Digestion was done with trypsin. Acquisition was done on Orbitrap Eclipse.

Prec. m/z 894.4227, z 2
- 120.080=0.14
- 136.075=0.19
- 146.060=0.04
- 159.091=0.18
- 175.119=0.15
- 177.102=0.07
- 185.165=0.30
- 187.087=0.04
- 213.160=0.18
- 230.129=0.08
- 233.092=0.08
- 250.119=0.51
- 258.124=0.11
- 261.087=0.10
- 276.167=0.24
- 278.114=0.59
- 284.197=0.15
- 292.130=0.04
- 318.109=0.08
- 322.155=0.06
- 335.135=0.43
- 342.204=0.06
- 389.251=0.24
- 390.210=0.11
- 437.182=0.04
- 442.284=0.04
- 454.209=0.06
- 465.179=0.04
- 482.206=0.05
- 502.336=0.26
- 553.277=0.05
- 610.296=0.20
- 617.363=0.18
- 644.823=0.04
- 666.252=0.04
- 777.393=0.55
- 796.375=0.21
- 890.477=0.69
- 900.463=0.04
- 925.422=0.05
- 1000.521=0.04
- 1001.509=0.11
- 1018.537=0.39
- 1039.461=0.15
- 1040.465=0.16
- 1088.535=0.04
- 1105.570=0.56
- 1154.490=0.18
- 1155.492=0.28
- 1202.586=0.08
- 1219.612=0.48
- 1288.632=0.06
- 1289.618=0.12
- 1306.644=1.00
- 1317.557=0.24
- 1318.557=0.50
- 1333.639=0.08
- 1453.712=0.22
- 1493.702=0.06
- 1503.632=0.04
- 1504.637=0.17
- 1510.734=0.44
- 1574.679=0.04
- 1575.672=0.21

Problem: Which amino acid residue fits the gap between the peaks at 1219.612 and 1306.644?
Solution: For a gap of 87.032, the match is serine (S), with residue mass 87.032.

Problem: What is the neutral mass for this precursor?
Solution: 1786.831 Da, obtained as 2 × (m/z − 1.00728).

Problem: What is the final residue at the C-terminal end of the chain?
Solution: R = arginine.

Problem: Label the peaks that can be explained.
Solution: 175.12 (y1); 276.17 (y2); 389.25 (y3); 502.34 (y4); 617.36 (y5); 777.39 (y6); 890.48 (y7); 1018.54 (y8); 1105.57 (y9); 1219.61 (y10); 1306.64 (y11); 1453.71 (y12); 1510.73 (y13); 278.11 (b2); 335.14 (b3); 482.21 (b4); 1000.52 (y8-H2O); 1001.51 (y8-NH3); 1088.54 (y9-NH3); 1202.59 (y10-NH3); 1288.63 (y11-H2O); 1289.62 (y11-NH3); 644.82 (y11-H2O++); 1493.70 (y13-NH3); 261.09 (b2-NH3); 318.11 (b3-NH3); 465.18 (b4-NH3); 666.25 (b6-NH3); 250.12 (a2); 454.21 (a4); 292.13 (internal GFS); 342.20 (internal DII); 120.08 (imm(F)); 136.08 (imm(Y))

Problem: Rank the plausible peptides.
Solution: NYGFSNSQLC[Carbamidomethyl]DIITR [very high, 99%]

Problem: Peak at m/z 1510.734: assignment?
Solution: The ion at m/z 1510.734 is y13, corresponding to the last 13 residues (GFSNSQLCDIITR), charge 1+.

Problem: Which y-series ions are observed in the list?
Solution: y1, y2, y3, y4, y5, y6, y7, y8, y9, y10, y11, y12 and y13.

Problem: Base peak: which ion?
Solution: You are looking at y11 at m/z 1306.644, which corresponds to the last 11 residues (SNSQLCDIITR), charge 1+.

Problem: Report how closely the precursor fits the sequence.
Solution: The calculated m/z is 894.4227, so the error is 0.0 ppm.